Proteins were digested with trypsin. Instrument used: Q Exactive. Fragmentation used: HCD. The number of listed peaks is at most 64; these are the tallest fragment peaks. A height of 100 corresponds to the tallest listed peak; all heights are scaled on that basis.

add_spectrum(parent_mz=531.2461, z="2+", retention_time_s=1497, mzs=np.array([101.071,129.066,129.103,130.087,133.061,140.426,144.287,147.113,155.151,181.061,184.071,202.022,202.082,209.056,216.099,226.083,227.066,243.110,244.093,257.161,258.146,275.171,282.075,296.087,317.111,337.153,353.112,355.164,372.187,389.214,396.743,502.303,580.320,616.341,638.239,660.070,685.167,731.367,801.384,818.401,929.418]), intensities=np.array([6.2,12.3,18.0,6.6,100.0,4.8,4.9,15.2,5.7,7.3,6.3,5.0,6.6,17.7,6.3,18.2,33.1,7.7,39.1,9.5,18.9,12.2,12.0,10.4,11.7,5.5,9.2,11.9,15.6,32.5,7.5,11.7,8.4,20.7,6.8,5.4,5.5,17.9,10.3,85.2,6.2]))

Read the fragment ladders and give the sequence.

The 2+ precursor at m/z 531.2461 corresponds to a neutral mass of 1060.478 Da.

Reading the y ions from the C-terminus, with water plus a proton (19.018) as the start:
y1 147.113: +128.095 = K
y2 275.171: +128.058 = Q
y3 389.214: +114.043 = N
y4 502.303: +113.089 = L/I
y5 616.341: +114.038 = N
y6 731.367: +115.026 = D
y7 818.401: +87.034 = S
Difference between MH+ and the last y ion: 243.08 = a gap consistent with D + Q, or E + N, or G + W

These steps get as far as {243.08}SDNLNQK, leaving the gaps open. L stands for leucine or isoleucine, which have the same mass.

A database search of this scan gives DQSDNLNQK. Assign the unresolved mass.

243.08 Da is DQ, whose residues add up to 243.086.
Its calculated mass is 1060.479 Da, and the precursor gives 1060.478.

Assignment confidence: 0.99
Annotated peaks: 101.071 -> imm(Q); 129.103 -> y1-H2O; 130.087 -> y1-NH3; 147.113 -> y1; 216.099 -> a2; 226.083 -> b2-H2O; 227.066 -> b2-NH3; 243.110 -> int NQ; 244.093 -> b2; 257.161 -> y2-H2O; 258.146 -> y2-NH3; 275.171 -> y2; 317.111 -> int SDN; 372.187 -> y3-NH3; 389.214 -> y3; 502.303 -> y4; 616.341 -> y5; 731.367 -> y6; 818.401 -> y7